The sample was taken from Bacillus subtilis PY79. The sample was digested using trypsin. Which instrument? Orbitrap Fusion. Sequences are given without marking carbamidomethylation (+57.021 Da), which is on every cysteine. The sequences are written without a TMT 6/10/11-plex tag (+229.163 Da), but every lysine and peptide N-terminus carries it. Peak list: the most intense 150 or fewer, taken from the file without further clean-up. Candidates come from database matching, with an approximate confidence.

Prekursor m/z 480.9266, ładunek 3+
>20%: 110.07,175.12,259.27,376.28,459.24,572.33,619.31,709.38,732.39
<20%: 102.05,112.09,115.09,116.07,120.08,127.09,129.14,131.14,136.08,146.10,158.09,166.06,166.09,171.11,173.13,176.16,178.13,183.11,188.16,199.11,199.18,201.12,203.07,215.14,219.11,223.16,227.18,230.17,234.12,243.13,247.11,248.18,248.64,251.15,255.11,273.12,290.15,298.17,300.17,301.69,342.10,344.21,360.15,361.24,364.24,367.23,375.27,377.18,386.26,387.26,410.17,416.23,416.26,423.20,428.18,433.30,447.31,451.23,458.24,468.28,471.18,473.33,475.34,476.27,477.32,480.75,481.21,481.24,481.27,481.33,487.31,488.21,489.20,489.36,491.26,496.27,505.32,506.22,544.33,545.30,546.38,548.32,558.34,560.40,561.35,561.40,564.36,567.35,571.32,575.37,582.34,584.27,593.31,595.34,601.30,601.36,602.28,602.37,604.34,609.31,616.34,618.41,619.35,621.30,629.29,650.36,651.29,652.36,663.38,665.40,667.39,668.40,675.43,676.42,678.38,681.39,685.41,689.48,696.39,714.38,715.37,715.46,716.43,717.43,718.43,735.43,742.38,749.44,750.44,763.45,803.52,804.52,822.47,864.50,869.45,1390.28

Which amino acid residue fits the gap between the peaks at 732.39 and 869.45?
Observed difference: 137.06. Matching residue: histidine (H). Residue mass: 137.06.

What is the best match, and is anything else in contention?
* NDLHLLESDR: 99%

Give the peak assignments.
{"102.05": "Imm-E", "110.07": "Imm-H", "112.09": "Imm-R-NH3", "129.14": "reporter", "131.14": "reporter", "158.09": "y(1)-NH3", "175.12": "y(1)", "199.18": "int(LL-CO)", "203.07": "int(SD)", "215.14": "int(LE-CO)", "223.16": "int(LH-CO)", "227.18": "int(LL)", "230.17": "cleaved tag", "243.13": "int(LE)", "251.15": "int(LH)", "273.12": "y(2)-NH3", "290.15": "y(2)", "344.21": "b(1)", "360.15": "y(3)-NH3", "364.24": "int(LHL)", "377.18": "y(3)", "459.24": "b(2)", "468.28": "b(6)^2+", "488.21": "y(4)-H2O", "489.20": "y(4)-NH3", "506.22": "y(4)", "544.33": "a(3)", "572.33": "b(3)", "601.30": "y(5)-H2O", "602.28": "y(5)-NH3", "619.31": "y(5)", "681.39": "a(4)", "709.38": "b(4)", "714.38": "y(6)-H2O", "715.37": "y(6)-NH3", "732.39": "y(6)", "822.47": "b(5)", "869.45": "y(7)"}

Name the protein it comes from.
Putative NAD(P)H nitroreductase YfkO (yfkO, O34475), residues 128 to 137.

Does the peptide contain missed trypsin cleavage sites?
No site was missed.